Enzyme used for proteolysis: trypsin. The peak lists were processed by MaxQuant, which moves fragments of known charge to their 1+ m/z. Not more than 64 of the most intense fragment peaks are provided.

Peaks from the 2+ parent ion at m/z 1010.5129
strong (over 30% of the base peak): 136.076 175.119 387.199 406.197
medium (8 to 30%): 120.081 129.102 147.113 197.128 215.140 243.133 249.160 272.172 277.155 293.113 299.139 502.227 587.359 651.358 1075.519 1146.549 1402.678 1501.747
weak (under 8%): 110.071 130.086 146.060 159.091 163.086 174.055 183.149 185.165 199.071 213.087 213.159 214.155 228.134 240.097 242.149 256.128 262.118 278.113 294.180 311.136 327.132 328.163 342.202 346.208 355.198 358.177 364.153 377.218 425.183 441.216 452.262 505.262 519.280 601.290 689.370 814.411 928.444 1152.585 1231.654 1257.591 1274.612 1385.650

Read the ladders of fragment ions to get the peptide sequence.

The precursor is at m/z 1010.5129, its charge is 2+, and its neutral mass is 2019.011 Da.

y-ion series, C-terminus onward, starting at 19.018 (water plus a proton):
y1 175.119: +156.101 = R
y3 387.199: +212.080 = a gap consistent with D + P
y4 502.227: +115.028 = D
y5 601.290: +99.063 = V
y7 814.411: +213.121 = a gap consistent with G + R, or N + V
y8 928.444: +114.033 = N
y9 1075.519: +147.075 = F
y10 1146.549: +71.030 = A
y11 1274.612: +128.063 = Q
y12 1402.678: +128.066 = Q
y13 1501.747: +99.069 = V
The last y ion falls 518.27 short of MH+, which corresponds to a gap (residues unknown)

The b ladder begins at 1.007 (a proton) and is read from the N-terminus:
b2 277.155: +276.148 = a gap consistent with L/I + Y
b3 406.197: +129.042 = E
b4 519.280: +113.083 = L/I

The steps fix [276.148 Da]ELVQQAFN[213.121 Da]VD[212.080 Da]R, where a mass stands for residues that they leave open. L is written for L/I.

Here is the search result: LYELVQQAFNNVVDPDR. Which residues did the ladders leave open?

The gap of 276.148 is LY, calculated 276.147.
The gap of 213.121 is NV, calculated 213.111.
The gap of 212.080 is PD, calculated 212.080.
Calculated mass 2019.006 Da; observed 2019.011 Da.

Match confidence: confident
Matched peaks:
  120.081 immonium F
  136.076 immonium Y
  175.119 y1
  185.165 int LV-CO
  213.087 int DP
  213.159 int LV
  215.140 int EL-CO
  228.134 int VQ
  243.133 int EL
  249.160 a2
  262.118 int FN
  277.155 b2
  293.113 int YE
  328.163 int QQA
  342.202 int ELV
  387.199 y3
  406.197 b3
  502.227 y4
  505.262 int YELV
  519.280 b4
  601.290 y5
  814.411 y7
  928.444 y8
  1075.519 y9
  1146.549 y10
  1257.591 y11-NH3
  1274.612 y11
  1385.650 y12-NH3
  1402.678 y12
  1501.747 y13